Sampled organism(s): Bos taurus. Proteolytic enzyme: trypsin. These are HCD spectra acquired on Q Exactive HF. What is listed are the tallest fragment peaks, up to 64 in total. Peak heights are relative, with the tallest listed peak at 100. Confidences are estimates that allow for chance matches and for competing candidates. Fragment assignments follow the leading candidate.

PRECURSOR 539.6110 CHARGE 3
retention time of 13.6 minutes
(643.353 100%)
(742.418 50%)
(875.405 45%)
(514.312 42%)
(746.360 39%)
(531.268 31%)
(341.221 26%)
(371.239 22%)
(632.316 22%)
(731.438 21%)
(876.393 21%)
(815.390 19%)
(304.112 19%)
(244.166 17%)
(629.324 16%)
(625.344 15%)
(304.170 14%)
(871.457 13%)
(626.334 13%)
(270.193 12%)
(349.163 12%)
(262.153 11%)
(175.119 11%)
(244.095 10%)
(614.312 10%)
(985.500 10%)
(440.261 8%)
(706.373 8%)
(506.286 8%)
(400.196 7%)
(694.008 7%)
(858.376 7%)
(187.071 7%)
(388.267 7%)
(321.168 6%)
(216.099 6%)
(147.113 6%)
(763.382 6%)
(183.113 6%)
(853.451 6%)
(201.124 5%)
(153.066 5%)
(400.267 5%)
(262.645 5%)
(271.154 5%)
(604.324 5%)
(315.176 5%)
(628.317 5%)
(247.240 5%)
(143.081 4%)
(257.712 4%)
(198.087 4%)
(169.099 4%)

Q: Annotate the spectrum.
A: 643.353 y5, 742.418 y6, 875.405 b7, 514.312 y4, 746.360 b6, 531.268 b4, 371.239 b3, 632.316 b5, 244.166 y2, 625.344 y5-H2O, 871.457 y7, 626.334 y5-NH3, 270.193 b2, 614.312 b5-H2O, 985.500 y8, 400.196 int. ENR, 858.376 b7-NH3, 216.099 int. TN, 147.113 y1, 853.451 y7-H2O, 400.267 y3, 604.324 a5, 198.087 int. TN-H2O

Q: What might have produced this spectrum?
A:
- RITC[+57.0215]TNEVENRPK: 0.99

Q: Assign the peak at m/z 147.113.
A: For m/z 147.113, the assignment is y1: the last residue (K), charge 1+.